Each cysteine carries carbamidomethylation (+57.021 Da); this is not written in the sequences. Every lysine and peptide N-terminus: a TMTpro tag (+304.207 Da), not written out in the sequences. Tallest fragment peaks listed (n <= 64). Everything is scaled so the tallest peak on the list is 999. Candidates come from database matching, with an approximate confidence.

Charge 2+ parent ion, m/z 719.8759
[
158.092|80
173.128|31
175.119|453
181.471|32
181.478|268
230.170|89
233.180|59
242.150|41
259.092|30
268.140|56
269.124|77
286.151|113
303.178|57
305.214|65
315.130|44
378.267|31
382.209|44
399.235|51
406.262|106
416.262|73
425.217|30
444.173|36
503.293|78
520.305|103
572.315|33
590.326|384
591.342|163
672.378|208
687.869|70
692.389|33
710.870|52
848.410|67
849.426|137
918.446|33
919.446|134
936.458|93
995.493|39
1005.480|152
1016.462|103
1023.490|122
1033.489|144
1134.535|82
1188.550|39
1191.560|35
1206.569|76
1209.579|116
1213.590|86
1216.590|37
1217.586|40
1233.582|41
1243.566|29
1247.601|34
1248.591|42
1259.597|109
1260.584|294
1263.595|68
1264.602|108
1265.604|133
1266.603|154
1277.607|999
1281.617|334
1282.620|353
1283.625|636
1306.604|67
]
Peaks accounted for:
m/z 175.12: y1
m/z 590.33: y5
m/z 591.34: b3
m/z 1005.48: b7-H2O
m/z 1033.49: y9
m/z 849.43: b5
m/z 919.45: y8
m/z 1023.49: b7
m/z 286.15: y2-NH3
m/z 406.26: b1
m/z 1016.46: y9-NH3
m/z 520.31: b2
m/z 936.46: b6
m/z 158.09: y1-NH3
m/z 503.29: y4
m/z 416.26: y3
m/z 848.41: y7
m/z 305.21: whole tag
m/z 303.18: y2
m/z 710.87: precursor-H2O^2+
m/z 399.24: y3-NH3
m/z 315.13: internal NAE
m/z 995.49: a7
m/z 444.17: internal NAEE
m/z 1247.60: b9-NH3
m/z 918.45: b6-H2O
m/z 572.32: y5-H2O
m/z 378.27: a1
Likeliest peptide: TNAEESSLQR
Conf.: confident
Calculated monoisotopic mass: 1437.7384 Da
Error: -0.8 ppm
Share of listed intensity explained: 38%
Cleavages seen: 8 of 9
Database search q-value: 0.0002
Protein match: DCN1-like protein 3 (Dcun1d3, Q8K0V2)
Residues: 81-90
Protein's organism: Mus musculus
Order not fixed by the main ion series: none

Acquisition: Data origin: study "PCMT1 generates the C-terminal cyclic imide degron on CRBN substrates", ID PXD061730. Species listed for the study: Homo sapiens and Mus musculus. The peptides result from digestion with trypsin. The mass spectrometer used was Orbitrap Eclipse, with HCD as the fragmentation method.